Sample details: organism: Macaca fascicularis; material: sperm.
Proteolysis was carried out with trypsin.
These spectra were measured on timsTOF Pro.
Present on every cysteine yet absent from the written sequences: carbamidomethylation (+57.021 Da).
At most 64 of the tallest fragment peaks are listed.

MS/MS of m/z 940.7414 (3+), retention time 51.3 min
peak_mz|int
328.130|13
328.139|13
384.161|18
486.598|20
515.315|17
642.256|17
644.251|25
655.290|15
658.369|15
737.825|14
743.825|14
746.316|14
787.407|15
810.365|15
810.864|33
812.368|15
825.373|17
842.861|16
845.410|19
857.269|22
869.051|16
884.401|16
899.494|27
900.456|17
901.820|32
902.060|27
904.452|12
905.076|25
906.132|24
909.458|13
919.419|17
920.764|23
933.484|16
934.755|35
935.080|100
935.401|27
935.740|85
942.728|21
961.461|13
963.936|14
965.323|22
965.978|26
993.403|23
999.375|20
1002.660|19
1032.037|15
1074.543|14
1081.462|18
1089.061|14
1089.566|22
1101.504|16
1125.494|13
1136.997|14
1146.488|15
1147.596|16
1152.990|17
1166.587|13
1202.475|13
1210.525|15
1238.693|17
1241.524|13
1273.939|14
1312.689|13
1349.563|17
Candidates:
1. QSQGQMSFLEAQHFPTSSSSFSMDR (0.90)
PTMs: none; Theoretical neutral mass: 2819.2279 Da; Precursor error: -9.1 ppm; Share of listed intensity explained: 21%; Backbone bonds with an ion: 7 of 24
Peak identities: 328.139 y_5^2, 642.256 b_6-18, 655.290 y_5, 810.365 b_14^2, 842.861 y_15^2, 869.051 y_23^3, 934.755 p-18^3, 935.080 p-17^3, 963.936 y_17^2, 1146.488 y_20^2, 1210.525 y_21^2